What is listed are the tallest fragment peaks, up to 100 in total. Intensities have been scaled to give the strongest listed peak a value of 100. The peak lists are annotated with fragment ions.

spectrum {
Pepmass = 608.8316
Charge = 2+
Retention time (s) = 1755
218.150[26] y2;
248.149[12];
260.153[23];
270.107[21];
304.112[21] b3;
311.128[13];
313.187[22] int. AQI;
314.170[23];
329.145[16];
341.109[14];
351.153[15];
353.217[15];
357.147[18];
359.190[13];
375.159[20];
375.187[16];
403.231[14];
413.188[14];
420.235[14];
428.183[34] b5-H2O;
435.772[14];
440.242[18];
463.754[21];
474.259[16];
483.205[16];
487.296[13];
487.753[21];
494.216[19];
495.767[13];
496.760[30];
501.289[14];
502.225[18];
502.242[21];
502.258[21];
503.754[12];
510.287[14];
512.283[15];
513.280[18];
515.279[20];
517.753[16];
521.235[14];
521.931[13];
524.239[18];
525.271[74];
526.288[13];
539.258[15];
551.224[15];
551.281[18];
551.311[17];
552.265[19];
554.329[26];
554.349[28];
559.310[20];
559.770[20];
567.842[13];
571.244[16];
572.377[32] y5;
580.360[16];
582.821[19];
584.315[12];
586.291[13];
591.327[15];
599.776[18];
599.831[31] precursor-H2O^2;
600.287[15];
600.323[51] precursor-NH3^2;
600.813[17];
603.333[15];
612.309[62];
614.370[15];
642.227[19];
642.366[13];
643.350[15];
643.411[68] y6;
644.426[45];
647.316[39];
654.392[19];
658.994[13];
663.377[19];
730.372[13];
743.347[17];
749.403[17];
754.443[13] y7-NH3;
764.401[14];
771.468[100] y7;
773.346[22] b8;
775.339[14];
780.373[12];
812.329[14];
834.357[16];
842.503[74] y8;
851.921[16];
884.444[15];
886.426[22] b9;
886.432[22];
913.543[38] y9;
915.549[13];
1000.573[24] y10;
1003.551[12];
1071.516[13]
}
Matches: {"TN(+0.98)SAAQAQILAK": 0.98}
Theoretical neutral mass: 1215.6459 Da | Precursor error: +2.2 ppm | Backbone bonds with an ion: 9 of 11 | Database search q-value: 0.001 | Order taken from the database: T1-N2, A11-K12

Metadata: Origin (species): Phocaeicola dorei CL02T00C15. Proteins were proteolysed with trypsin. The experiment used timsTOF Pro as its mass spectrometer.